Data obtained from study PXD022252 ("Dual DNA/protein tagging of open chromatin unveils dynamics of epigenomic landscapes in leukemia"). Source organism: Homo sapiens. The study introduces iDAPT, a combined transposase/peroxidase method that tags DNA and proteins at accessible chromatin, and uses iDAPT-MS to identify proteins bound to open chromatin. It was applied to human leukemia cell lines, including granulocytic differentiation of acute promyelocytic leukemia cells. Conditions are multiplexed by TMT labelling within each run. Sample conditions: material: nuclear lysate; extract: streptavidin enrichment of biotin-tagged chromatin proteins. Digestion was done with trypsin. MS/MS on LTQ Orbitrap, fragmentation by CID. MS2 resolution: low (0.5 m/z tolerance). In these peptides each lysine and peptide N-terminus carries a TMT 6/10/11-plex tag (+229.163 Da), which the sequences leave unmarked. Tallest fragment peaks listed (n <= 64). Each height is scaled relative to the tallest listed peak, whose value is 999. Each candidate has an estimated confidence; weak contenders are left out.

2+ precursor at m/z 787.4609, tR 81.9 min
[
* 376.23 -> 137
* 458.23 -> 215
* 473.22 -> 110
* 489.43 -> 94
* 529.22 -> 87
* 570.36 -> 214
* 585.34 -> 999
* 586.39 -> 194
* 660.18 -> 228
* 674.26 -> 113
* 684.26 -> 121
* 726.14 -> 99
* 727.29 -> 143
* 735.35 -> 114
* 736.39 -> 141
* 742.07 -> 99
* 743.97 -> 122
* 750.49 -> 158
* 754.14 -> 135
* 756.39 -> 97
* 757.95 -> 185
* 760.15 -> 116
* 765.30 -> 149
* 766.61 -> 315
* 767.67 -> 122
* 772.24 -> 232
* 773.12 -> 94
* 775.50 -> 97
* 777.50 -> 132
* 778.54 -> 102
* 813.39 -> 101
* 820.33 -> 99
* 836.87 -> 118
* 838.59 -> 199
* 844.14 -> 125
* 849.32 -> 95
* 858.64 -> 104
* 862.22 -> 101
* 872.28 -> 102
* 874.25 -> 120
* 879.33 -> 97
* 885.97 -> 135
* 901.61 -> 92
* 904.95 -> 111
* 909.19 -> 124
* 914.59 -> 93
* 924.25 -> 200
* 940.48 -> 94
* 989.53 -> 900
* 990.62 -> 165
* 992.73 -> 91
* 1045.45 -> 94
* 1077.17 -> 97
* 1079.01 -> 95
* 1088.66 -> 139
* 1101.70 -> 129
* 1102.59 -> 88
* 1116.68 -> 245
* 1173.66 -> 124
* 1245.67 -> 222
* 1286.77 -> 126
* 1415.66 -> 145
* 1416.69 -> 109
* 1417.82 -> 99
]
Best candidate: VEAMTLDLALLR, 99%
Chemical formula: C67[13C]4H125N16[15N]O20S; Theoretical neutral mass: 1572.9112 Da; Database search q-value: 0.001; From protein: WW domain-containing oxidoreductase (WWOX, Q9NZC7); Location: 177-188; Taxon: Homo sapiens; Observed mass: 1572.907 Da; Order not shown by the fragments: L6-D7, L8-A9, L11-R12
Assignments:
585.34 → y5
813.39 → y7
914.59 → y8
1045.45 → y9
1116.68 → y10
1245.67 → y11
458.23 → b2
529.22 → b3
989.53 → b7
1173.66 → b9
1286.77 → b10
586.39 → y5 isotope
990.62 → b7 isotope